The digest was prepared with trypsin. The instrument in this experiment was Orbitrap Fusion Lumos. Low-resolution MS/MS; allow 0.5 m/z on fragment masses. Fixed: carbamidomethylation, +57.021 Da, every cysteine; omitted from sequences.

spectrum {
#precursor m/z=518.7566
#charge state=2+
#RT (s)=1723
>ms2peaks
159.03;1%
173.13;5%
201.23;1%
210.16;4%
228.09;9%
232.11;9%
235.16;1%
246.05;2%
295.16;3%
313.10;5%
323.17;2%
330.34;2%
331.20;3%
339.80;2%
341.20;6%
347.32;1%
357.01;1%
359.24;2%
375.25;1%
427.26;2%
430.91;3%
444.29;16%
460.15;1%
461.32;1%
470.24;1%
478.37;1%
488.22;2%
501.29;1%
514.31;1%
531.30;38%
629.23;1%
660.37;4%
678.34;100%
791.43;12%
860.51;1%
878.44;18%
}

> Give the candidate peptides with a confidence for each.
GTSLFSPDGR
Certainty: near certain

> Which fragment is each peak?
b3-H2O 228.09
y2 232.11
b3 246.05
a4 331.20
b4-H2O 341.20
b4 359.24
y4-NH3 427.26
y8-H2O²⁺ 430.91
y4 444.29
y5 531.30
y6-H2O 660.37
y6 678.34
y7 791.43
y8 878.44

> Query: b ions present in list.
b3 and b4.

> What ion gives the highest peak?
The ion y6 gives the peak at m/z 678.34; it corresponds to the last 6 residues (FSPDGR), charge 1+.